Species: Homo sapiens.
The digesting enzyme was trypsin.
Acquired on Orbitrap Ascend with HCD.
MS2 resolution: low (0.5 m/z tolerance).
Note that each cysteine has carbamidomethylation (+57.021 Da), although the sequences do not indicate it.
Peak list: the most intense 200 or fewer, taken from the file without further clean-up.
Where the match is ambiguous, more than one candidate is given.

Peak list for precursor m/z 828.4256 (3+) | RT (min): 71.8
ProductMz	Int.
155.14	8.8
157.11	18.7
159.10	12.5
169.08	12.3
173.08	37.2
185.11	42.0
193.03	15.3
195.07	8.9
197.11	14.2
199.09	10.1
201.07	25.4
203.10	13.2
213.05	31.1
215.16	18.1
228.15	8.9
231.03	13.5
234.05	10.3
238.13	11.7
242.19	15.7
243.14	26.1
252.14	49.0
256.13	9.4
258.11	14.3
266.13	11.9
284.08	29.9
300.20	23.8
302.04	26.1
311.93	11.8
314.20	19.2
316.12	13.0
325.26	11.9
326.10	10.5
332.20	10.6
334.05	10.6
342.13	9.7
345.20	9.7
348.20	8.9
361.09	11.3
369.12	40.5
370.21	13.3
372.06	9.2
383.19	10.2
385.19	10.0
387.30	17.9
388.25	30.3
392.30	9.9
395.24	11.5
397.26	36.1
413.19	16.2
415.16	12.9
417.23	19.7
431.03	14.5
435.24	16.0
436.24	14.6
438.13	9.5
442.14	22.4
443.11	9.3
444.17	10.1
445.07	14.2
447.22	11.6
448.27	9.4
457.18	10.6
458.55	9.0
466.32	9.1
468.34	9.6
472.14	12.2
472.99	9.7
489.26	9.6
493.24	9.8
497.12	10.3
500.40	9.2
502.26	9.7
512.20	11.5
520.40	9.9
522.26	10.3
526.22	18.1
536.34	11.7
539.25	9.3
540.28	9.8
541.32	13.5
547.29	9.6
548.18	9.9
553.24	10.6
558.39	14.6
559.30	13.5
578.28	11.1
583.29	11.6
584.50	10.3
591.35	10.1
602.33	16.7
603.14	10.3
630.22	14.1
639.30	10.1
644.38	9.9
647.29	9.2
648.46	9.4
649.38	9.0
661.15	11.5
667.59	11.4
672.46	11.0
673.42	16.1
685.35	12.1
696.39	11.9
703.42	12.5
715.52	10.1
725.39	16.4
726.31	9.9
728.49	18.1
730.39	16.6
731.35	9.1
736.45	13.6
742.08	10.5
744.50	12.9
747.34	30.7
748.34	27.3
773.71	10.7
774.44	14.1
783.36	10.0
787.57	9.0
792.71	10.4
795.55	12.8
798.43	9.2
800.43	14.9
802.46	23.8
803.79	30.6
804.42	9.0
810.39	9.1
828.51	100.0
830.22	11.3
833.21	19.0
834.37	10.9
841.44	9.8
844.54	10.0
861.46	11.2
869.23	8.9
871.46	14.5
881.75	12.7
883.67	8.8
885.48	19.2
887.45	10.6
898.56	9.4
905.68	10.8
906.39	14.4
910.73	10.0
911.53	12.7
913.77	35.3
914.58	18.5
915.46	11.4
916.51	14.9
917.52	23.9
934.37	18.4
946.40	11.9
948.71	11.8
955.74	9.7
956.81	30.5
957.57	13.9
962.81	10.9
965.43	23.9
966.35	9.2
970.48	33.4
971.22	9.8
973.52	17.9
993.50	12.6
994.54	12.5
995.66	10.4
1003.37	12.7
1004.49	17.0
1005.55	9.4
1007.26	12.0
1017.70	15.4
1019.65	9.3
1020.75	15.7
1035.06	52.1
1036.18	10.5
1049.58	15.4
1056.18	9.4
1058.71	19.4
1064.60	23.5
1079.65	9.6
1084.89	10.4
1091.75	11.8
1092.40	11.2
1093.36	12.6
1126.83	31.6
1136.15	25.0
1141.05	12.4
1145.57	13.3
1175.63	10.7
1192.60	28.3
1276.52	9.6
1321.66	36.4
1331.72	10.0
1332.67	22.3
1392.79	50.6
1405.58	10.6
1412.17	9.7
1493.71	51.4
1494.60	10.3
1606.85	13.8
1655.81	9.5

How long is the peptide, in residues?
Number of residues: 21.

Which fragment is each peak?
[(155.14, "y(1) +K[Label:13C(6)15N(2)]"), (252.14, "y(2) +P"), (388.25, "y(3) +K[Label:13C(6)15N(2)]"), (673.42, "y(5) +WV"), (802.46, "y(6) +E"), (917.52, "y(7) +D"), (1064.60, "y(8) +F"), (1192.60, "y(9) +Q"), (1321.66, "y(10) +E"), (1392.79, "y(11) +A"), (1493.71, "y(12) +T"), (747.34, "y(12)++"), (1606.85, "y(13) +L"), (803.79, "y(13)++"), (885.48, "y(14)++ +Y"), (913.77, "y(15)++ +G"), (970.48, "y(16)++ +L"), (1035.06, "y(17)++ +E"), (1091.75, "y(18)++ +I"), (231.03, "b(2) +ET"), (302.04, "b(3) +A"), (415.16, "b(4) +I"), (841.44, "b(15)++"), (213.05, "b(2)-H2O"), (284.08, "b(3)-H2O"), (526.22, "b(5)-H2O"), (639.30, "b(6)-H2O"), (203.10, "a(2)"), (159.10, "imm(W)"), (1494.60, "y(12) 13C")]

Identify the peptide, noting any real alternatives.
ETAIELGYLTAEQFDEWVK[Label:13C(6)15N(2)]PK[Label:13C(6)15N(2)] 0.99

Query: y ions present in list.
y1, y2, y3, y5, y6, y7, y8, y9, y10, y11, y12, y13, y14, y15, y16, y17 and y18.

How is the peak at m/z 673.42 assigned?
The ion y(5) gives the peak at m/z 673.42; it corresponds to the last 5 residues (WVKPK), charge 1+.